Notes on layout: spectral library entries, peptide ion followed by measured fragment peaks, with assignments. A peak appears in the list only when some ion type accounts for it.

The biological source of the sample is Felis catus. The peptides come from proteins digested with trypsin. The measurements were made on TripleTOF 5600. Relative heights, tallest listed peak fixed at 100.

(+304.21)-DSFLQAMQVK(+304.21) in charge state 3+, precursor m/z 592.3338
<pre>
305.208: 11.25 (intact tag)
420.237: 37.36 (b1)
451.316: 68.38 (y1)
479.277: 7.69 (a2)
489.255: 17.55 (b2-H2O)
507.267: 42.91 (b2)
550.382: 28.21 (y2)
626.341: 32.65 (a3)
636.322: 30.52 (b3-H2O)
654.335: 100.00 (b3)
661.409: 12.40 (y3-NH3)
739.428: 8.36 (a4)
767.418: 51.32 (b4)
895.471: 34.55 (b5)
966.512: 16.62 (b6)
</pre>
Reliability: almost certain, 99%